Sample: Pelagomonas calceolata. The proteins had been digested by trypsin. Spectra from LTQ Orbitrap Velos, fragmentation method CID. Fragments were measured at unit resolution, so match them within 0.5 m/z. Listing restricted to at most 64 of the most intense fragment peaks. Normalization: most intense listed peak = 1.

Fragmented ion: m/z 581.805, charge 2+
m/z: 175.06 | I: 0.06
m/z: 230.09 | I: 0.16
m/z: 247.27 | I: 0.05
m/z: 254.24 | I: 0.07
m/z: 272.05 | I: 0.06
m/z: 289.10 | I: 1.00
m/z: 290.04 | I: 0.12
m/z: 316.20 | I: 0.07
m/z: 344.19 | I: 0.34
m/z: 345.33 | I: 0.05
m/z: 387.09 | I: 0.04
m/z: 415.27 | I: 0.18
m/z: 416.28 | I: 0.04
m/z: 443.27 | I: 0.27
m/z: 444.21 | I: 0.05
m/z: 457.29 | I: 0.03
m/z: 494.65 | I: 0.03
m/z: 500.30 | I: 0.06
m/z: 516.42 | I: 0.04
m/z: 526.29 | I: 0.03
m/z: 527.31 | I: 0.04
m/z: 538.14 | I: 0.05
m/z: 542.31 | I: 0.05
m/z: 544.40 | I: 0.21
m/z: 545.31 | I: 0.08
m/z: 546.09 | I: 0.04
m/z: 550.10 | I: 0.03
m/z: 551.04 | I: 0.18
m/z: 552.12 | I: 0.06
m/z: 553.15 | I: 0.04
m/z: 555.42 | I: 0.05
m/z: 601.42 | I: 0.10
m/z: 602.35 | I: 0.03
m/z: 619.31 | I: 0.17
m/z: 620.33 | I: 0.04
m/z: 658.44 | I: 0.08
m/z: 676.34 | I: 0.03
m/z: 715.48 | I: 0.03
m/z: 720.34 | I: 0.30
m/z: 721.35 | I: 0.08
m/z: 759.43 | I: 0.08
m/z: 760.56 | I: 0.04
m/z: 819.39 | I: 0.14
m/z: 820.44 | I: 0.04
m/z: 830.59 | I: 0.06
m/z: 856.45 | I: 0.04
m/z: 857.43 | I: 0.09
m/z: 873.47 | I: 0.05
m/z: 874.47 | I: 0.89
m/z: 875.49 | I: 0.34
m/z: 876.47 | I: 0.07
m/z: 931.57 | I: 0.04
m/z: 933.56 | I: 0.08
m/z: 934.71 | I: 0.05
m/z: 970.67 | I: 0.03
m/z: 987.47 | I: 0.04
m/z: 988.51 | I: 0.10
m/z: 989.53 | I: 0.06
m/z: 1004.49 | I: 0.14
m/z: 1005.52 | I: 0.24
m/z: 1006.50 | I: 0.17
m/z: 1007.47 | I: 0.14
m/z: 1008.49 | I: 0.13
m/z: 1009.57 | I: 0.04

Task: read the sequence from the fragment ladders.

Precursor m/z 581.805 at 2+ works out to 1161.595 Da neutral mass.

y-ion ladder, read starting at the C-terminus, from H2O plus a proton (19.018):
y1 175.06: +156.04 = R
y ion 289.10: +114.04 = a gap consistent with N, or G + G
y ion 619.31: +330.21 = an unresolved gap
y ion 720.34: +101.03 = T
y ion 819.39: +99.05 = V
Last y -> MH+ (whole peptide): 343.21 = N with the terminal +229.16

b ions read from the N-terminal end; the starting point is a proton (1.007):
b1 344.19: +343.18 = N with the terminal +229.16
b2 443.27: +99.08 = V
b3 544.40: +101.13 = T
b4 601.42: +57.02 = G
b5 658.44: +57.02 = G
b6 759.43: +100.99 = T
b7 874.47: +115.04 = D
b8 931.57: +57.10 = G
b9 988.51: +56.94 = G
From: last b ion; to: whole peptide (MH+ - H2O); difference: 156.08 = R

The peptide that matches is (tmt)-NVTGGTDGGR, with a calculated mass of 1161.594 Da.

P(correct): 0.99
Peak assignments:
y1: 175.06
y3: 289.10
a1: 316.20
b1: 344.19
y4-NH3: 387.09
a2: 415.27
b2: 443.27
b2 M+1: 444.21
a3: 516.42
b3-H2O: 526.29
b3-NH3: 527.31
b3: 544.40
b4: 601.42
y7: 619.31
y7 M+1: 620.33
b5: 658.44
y8: 720.34
y8 M+1: 721.35
b6: 759.43
b6 M+1: 760.56
y9: 819.39
y9 M+1: 820.44
b7-H2O: 856.45
b7-NH3: 857.43
b7: 874.47
b7 M+1: 875.49
b8: 931.57
b9: 988.51
b9 M+1: 989.53